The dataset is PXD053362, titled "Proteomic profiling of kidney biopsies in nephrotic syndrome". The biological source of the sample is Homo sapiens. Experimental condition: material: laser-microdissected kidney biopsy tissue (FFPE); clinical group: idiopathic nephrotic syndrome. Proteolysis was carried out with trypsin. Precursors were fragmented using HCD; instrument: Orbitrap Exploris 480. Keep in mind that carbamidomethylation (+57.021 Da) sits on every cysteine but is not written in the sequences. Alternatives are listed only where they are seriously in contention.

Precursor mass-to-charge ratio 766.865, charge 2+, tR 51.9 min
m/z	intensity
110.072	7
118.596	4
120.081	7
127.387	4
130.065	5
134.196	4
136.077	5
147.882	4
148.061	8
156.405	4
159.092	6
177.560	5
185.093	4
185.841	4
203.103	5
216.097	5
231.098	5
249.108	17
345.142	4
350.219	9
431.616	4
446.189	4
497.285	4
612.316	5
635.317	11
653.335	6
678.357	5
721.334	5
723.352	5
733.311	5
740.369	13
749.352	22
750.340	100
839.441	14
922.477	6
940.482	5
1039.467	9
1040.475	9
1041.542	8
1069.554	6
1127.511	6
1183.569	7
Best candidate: VLHFDQVTENTTE (99%)
Chemical formula: C66H101N17O25 | Calculated mass: 1531.7155 Da | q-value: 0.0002 | From protein: Serpin B4 (SERPINB4, P48594) | Position in protein: 56-68 | Protein's organism: Homo sapiens | Observed mass: 1531.715 Da
What each peak is: y2 249.108 | b7 839.441 | b6 740.369 | b3 350.219 | y1 148.061 | b10 1183.569 | Imm-F 120.081 | Imm-H 110.072 | b8-H2O 922.477 | b5 612.316 | b8 940.482 | y2-H2O 231.098 | b6-NH3 723.352 | int(TEN) 345.142 | y4-H2O 446.189 | b4 497.285